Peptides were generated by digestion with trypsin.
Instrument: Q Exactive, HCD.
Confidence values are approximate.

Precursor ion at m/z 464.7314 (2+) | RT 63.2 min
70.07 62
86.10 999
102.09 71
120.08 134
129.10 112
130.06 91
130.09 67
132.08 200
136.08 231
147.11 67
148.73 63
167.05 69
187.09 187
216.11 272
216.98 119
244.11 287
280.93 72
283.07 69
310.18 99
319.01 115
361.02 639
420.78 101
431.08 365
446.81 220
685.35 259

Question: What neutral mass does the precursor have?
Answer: Taking the proton mass 1.00728 off the m/z and then multiplying by 2 gives 927.448 Da.

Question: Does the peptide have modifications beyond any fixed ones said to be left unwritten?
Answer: No reportable modification.

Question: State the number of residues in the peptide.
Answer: A total of 7 residues.

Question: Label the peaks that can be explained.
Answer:
147.11 y1+ +K
310.18 y2+ +Y
685.35 y5+ +LDF
244.11 b2+ +GW
129.10 y1-H2O+
130.09 y1-NH3+
216.11 a2+
86.10 imm L/I
120.08 imm F
136.08 imm Y

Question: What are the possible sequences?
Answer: GWLDFYK - probable, 90%

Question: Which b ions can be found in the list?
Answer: b2.

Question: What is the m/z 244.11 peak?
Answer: Identity of m/z 244.11: b2+ - the first 2 residues (GW), charge 1+.

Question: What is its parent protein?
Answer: COMPASS component SWD1 (SWD1, P39706), residues 191 to 197.

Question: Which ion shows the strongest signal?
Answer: Peak at m/z 86.10, assigned imm L/I: the immonium ion of leucine or isoleucine.